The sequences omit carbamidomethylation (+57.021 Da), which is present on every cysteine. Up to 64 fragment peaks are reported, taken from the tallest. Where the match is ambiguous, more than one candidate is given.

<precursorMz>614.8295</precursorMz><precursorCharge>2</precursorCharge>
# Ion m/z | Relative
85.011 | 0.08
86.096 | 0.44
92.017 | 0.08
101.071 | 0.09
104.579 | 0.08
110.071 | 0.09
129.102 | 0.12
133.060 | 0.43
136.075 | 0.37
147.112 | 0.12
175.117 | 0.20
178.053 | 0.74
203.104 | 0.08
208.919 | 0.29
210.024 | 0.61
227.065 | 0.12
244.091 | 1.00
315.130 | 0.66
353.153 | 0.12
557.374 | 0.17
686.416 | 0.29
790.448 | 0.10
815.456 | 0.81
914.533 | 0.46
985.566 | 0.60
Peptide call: DQAVEELAVVR
Chance of being right: 99%
Matched intensity: 59%
Bonds covered: 6 of 10
Protein: Chromosome partition protein Smc (smc, A0A9R0U792)
Protein positions: 780-790
Species: Amycolatopsis mediterranei
Observed mass: 1227.644 Da
Peak identities: 244.091 b2; 815.456 y7; 315.130 b3; 985.566 y9; 914.533 y8; 86.096 imm L/I; 686.416 y6; 175.117 y1; 557.374 y5; 227.065 b2-NH3; 101.071 imm Q

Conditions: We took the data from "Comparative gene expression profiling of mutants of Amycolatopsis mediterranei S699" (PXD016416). Species: Amycolatopsis mediterranei S699. Digestion protease: trypsin. The mass spectrometer was Q Exactive.